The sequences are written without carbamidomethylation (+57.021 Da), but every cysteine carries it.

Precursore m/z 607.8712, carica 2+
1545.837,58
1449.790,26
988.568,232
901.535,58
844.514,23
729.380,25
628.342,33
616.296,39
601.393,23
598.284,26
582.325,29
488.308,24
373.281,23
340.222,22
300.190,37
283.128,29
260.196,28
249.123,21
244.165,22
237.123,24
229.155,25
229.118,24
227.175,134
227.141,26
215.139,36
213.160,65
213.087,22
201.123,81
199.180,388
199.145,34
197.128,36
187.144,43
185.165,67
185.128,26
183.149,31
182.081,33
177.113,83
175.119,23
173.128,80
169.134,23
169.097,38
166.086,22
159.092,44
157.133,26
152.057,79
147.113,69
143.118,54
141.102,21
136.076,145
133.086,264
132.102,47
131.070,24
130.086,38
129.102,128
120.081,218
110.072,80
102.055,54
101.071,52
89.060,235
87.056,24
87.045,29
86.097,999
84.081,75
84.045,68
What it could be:
1. LLSGGSVLDIIK: high, 99%
Elemental formula: C55H99N13O17
Monoisotopic mass: 1213.7282 Da
Mass error: -0.3 ppm
Share of listed intensity explained: 53%
Backbone bonds with an ion: 8 of 11
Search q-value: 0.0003
Precursor neutral mass: 1213.728 Da
Assignments:
1545.837,58 <?>
1449.790,26 <?>
988.568,232 <y10>
901.535,58 <y9>
844.514,23 <y8>
729.380,25 <?>
628.342,33 <?>
616.296,39 <?>
601.393,23 <y5>
598.284,26 <?>
582.325,29 <?>
488.308,24 <y4>
373.281,23 <y3>
340.222,22 <?>
300.190,37 <int. SVL>
283.128,29 <?>
260.196,28 <y2>
249.123,21 <?>
244.165,22 <?>
237.123,24 <?>
229.155,25 <?>
229.118,24 <int. LD>
227.175,134 <b2>
227.141,26 <?>
215.139,36 <?>
213.160,65 <int. VL>
213.087,22 <?>
201.123,81 <int. LS>
199.180,388 <a2>
199.145,34 <?>
197.128,36 <?>
187.144,43 <?>
185.165,67 <int. VL-CO>
185.128,26 <?>
183.149,31 <?>
182.081,33 <?>
177.113,83 <?>
175.119,23 <?>
173.128,80 <int. LS-CO>
169.134,23 <?>
169.097,38 <?>
166.086,22 <?>
159.092,44 <?>
157.133,26 <?>
152.057,79 <?>
147.113,69 <y1>
143.118,54 <?>
141.102,21 <?>
136.076,145 <?>
133.086,264 <?>
132.102,47 <?>
131.070,24 <?>
130.086,38 <y1-NH3>
129.102,128 <y1-H2O>
120.081,218 <?>
110.072,80 <?>
102.055,54 <?>
101.071,52 <?>
89.060,235 <?>
87.056,24 <?>
87.045,29 <?>
86.097,999 <immonium L/I>
84.081,75 <immonium K-NH3>
84.045,68 <?>

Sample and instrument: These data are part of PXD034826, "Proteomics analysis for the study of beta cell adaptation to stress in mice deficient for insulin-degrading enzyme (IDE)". The origin of the sample is Mus musculus. The sample: strain: NOD; material: pancreatic islets. The enzyme used for digestion was trypsin. The data come from timsTOF. The peak lists were processed by MaxQuant, which moves fragments of known charge to their 1+ m/z.